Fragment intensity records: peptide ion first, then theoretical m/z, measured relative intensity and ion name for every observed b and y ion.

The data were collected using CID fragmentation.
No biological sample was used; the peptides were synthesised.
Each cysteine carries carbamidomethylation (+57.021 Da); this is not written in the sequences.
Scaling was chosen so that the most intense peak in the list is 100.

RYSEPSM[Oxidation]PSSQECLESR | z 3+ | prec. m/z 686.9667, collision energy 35
867.367   100.0 b7
1192.526   48.4 y10
899.375   48.2 b15(2+)
536.246   44.2 b4
762.327   33.9 y13(2+)
834.853   32.5 b14(2+)
664.308   27.4 y5
793.351   25.7 y6
670.284   24.3 y11(2+)
1008.441   21.4 y8
526.229   20.5 b9(2+)
698.296   19.9 b12(2+)
504.278   17.1 y4
504.724   17.1 y8(2+)
391.194   16.5 y3
778.311   15.9 b13(2+)
921.409   14.2 y7
633.775   13.8 b11(2+)
262.151   13.6 y2
434.187   13.2 b7(2+)
942.891   12.0 b16(2+)
720.331   11.4 b6
569.745   6.4 b10(2+)
461.208   5.9 y7(2+)
1051.451   5.3 b9
407.204   3.4 b3
826.848   3.3 y14(2+)
397.179   3.0 y6(2+)
1095.474   2.7 y9
870.364   2.4 y15(2+)
332.658   2.4 y5(2+)
320.172   2.3 b2
1138.483   2.2 b10
713.800   1.6 y12(2+)
317.153   1.4 b5(2+)
1266.542   1.3 b11
964.419   1.0 b8
548.240   0.9 y9(2+)
1395.584   0.8 b12
951.896   0.5 y16(2+)
204.106   0.5 b3(2+)
360.669   0.4 b6(2+)
1339.562   0.3 y11
1426.594   0.1 y12
1555.615   0.1 b13

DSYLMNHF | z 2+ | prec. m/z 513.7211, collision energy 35
861.356   100.0 b7
431.182   67.3 b7(2+)
166.086   41.3 y1
548.229   31.4 y4
456.208   23.4 y7(2+)
661.313   21.9 y5
417.188   19.7 y3
479.214   15.4 b4
366.130   12.0 b3
412.692   10.4 y6(2+)
824.376   7.5 y6
610.254   5.5 b5
303.145   3.7 y2
724.297   1.9 b6
203.066   1.7 b2
331.160   1.4 y5(2+)
274.618   0.8 y4(2+)
911.408   0.4 y7

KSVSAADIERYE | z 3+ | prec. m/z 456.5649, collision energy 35
596.267   100.0 y4
659.336   69.7 b7
386.714   39.6 b8(2+)
355.179   38.5 y5(2+)
610.817   37.1 b11(2+)
467.225   29.0 y3
412.693   23.3 y6(2+)
544.309   19.1 b6
529.285   16.4 b10(2+)
330.172   12.7 b7(2+)
473.272   11.6 b5
709.352   11.4 y5
311.124   8.0 y2
772.420   7.2 b8
298.637   5.6 y4(2+)
824.378   5.0 y6
148.060   4.7 y1
272.658   4.4 b6(2+)
315.203   3.6 b3
201.621   2.8 b4(2+)
402.235   2.6 b4
620.296   2.4 y11(2+)
448.211   1.5 y7(2+)
527.246   1.4 y9(2+)
483.730   0.6 y8(2+)
216.134   0.4 b2
576.780   0.2 y10(2+)
237.140   0.1 b5(2+)
895.416   0.1 y7
234.116   0.1 y3(2+)
158.105   0.1 b3(2+)
1053.485   0.1 y9
901.463   0.1 b9
966.453   0.1 y8
451.235   0.1 b9(2+)

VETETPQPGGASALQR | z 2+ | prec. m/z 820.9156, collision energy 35
1081.575   100.0 y11
856.464   94.3 y9
785.368   37.4 b7
706.860   21.0 y14(2+)
1182.623   14.3 y12
591.815   14.1 y12(2+)
560.256   12.3 b5
574.331   9.7 y5
541.291   9.0 y11(2+)
1067.500   6.5 b11
1466.712   5.1 b15
759.411   4.5 y8
487.299   4.3 y4
645.368   4.2 y6
656.336   3.8 y13(2+)
984.522   3.8 y10
702.389   3.7 y7
1225.570   3.7 b13
459.209   3.7 b4
1338.654   3.7 b14
771.381   3.5 y15(2+)
996.463   3.5 b10
303.178   3.4 y2
416.262   3.0 y3
939.442   2.9 b9
1154.532   2.8 b12
330.166   2.7 b3
657.309   2.6 b6
428.735   1.7 y9(2+)
882.420   1.5 b8
1412.713   1.3 y14
1311.665   1.0 y13
492.765   0.9 y10(2+)
380.209   0.2 y8(2+)

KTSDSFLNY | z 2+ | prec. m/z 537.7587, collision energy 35
893.436   100.0 b8
779.393   81.0 b7
296.124   44.1 y2
182.081   32.4 y1
666.309   31.1 b6
447.222   15.3 b8(2+)
409.208   11.4 y3
519.241   9.2 b5
390.200   8.5 b7(2+)
432.209   6.9 b4
556.277   5.8 y4
643.309   3.6 y5
845.368   2.9 y7
230.150   1.9 b2
758.336   1.5 y6
317.182   1.4 b3
260.124   0.5 b5(2+)
946.415   0.4 y8
333.658   0.2 b6(2+)

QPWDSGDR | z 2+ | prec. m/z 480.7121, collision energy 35
368.156   100.0 y6(2+)
434.199   66.4 y4
549.226   57.2 y5
347.167   56.9 y3
735.306   22.9 y6
175.119   14.9 y1
786.305   8.3 b7
290.146   7.0 y2
416.683   5.9 y7(2+)
832.358   5.1 y7
412.198   3.8 b3
226.119   1.8 b2
527.225   1.1 b4
614.257   0.7 b5
275.117   0.4 y5(2+)

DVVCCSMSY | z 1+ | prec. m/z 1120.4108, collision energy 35
939.337   100.0 b8
852.305   52.1 b7
807.247   38.6 y6
906.315   18.1 y7
721.264   10.5 b6
634.232   8.5 b5
647.216   8.2 y5
474.202   4.6 b4
400.154   0.9 y3
487.186   0.8 y4
1005.384   0.5 y8

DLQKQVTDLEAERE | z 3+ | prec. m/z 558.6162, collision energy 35
504.241   100.0 y4
585.804   77.1 b10(2+)
633.284   64.1 y5
763.894   61.0 b13(2+)
521.282   53.1 b9(2+)
433.204   37.2 y3
464.740   31.7 b8(2+)
621.322   30.1 b11(2+)
928.473   27.7 b8
723.365   25.6 y12(2+)
712.399   16.1 b6
659.336   13.6 y11(2+)
407.227   13.3 b7(2+)
685.844   12.5 b12(2+)
861.395   11.5 y7
373.688   10.7 y6(2+)
304.162   10.7 y2
746.368   10.6 y6
481.725   10.1 y8(2+)
357.177   9.4 b3
813.446   9.0 b7
613.330   7.3 b5
1041.557   6.2 b9
229.118   5.7 b2
531.259   5.4 y9(2+)
431.201   4.8 y7(2+)
485.272   4.2 b4
962.443   3.9 y8
317.146   3.7 y5(2+)
243.140   2.2 b4(2+)
595.288   1.8 y10(2+)
217.106   1.2 y3(2+)
252.624   1.1 y4(2+)
307.169   0.8 b5(2+)
1170.600   0.7 b10
779.907   0.5 y13(2+)
1061.511   0.2 y9
1189.570   0.1 y10